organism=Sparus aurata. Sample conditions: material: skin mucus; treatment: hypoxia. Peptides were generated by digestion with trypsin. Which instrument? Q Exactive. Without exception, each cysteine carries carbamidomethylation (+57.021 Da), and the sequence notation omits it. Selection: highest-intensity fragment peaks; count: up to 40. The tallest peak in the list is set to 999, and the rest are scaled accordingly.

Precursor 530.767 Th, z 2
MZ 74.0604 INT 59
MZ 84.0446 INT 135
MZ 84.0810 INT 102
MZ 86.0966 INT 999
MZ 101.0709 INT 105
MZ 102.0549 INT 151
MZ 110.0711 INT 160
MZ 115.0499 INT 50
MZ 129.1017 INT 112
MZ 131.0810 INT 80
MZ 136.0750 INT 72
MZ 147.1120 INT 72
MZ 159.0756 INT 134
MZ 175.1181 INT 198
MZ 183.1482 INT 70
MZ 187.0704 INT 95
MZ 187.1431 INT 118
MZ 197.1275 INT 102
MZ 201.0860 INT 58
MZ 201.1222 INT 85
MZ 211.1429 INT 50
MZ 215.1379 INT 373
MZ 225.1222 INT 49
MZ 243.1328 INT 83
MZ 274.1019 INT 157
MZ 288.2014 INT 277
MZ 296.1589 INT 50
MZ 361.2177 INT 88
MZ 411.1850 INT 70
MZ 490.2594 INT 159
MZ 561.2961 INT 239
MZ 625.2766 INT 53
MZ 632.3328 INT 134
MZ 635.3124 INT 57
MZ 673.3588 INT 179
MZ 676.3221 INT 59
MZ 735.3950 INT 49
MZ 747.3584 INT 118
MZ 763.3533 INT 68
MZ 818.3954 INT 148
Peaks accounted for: 175.12 y1 | 288.20 y2 | 490.26 y4 | 561.30 y5 | 632.33 y6 | 747.36 y7 | 818.40 y8 | 243.13 b2 | 225.12 b2-18 | 296.16 b3-18 | 411.19 b4-18 | 102.05 a1 | 215.14 a2 | 131.08 AS-28 internal | 159.08 AS internal | 187.07 AD internal | 274.10 ASD internal | 84.04 imm(E-18) | 86.10 imm(L/I)
Hits: {"ELADAASDLR": "99%"}
Formula: C43H73N13O18
Calculated monoisotopic mass: 1059.5197 Da
Explained intensity: 67%
Cleavages seen: 7 of 9
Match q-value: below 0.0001
Measured neutral mass: 1059.519 Da
Residues the ladder does not order: E1-L2, S7-D8